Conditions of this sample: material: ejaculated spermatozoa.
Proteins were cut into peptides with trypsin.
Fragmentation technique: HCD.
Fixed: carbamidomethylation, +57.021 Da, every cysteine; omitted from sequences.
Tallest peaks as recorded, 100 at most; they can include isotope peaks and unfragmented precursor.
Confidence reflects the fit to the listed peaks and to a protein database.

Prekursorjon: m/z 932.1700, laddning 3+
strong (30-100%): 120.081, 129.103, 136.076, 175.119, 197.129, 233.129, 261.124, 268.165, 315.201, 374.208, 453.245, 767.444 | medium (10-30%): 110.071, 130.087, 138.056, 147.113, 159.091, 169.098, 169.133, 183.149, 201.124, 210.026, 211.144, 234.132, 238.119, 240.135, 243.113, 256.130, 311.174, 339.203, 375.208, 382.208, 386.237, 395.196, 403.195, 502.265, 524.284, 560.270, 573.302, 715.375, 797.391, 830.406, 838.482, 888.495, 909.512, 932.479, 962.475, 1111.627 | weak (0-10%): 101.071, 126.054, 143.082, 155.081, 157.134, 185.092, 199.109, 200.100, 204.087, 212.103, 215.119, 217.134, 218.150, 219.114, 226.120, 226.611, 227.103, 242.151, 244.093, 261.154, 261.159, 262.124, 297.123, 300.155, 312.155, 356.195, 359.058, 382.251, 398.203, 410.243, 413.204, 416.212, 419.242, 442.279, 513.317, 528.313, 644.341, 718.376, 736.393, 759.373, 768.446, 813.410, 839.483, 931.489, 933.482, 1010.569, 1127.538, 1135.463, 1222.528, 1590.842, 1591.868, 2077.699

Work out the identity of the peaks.
  120.081 Imm-F
  129.103 y1-H2O
  130.087 y1-NH3
  147.113 y1
  201.124 y2-NH3
  218.150 y2
  233.129 a2
  234.132 a2 iso1
  238.119 int(PSA-H2O)
  240.135 int(AAP)
  242.151 int(VAA)
  243.113 b2-H2O
  256.130 int(PSA)
  261.124 b2
  268.165 int(APV)
  300.155 int(LAD)
  311.174 int(AAAP)
  315.201 y3
  339.203 int(AAPV)
  356.195 b3-H2O
  374.208 b3
  375.208 b3 iso1
  382.208 int(PAAAA)
  386.237 y4
  403.195 int(PSAF)
  410.243 int(PVAAA)
  453.245 int(PAAAAA)
  502.265 int(PSAFV)
  528.313 y6
  560.270 b5
  573.302 int(PSAFVA)
  767.444 y9
  768.446 y9 iso1
  797.391 b8-H2O
  838.482 y10
  839.483 y10 iso1
  909.512 y11
  962.475 b9
  1010.569 y12
  1111.627 y13
  1591.868 y19

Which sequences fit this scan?
[Acetyl]-AFLADPSAFVAAAPVAAATTAAPAAAAAPAK
Estimated confidence: 90%
Competing matches: none found

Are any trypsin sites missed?
None present.

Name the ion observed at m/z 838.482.
You are looking at y10 at m/z 838.482, which corresponds to the last 10 residues (APAAAAAPAK), charge 1+.

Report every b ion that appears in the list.
b2, b3, b5 and b9.

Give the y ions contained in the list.
y1, y2, y3, y4, y6, y9, y10, y11, y12, y13 and y19.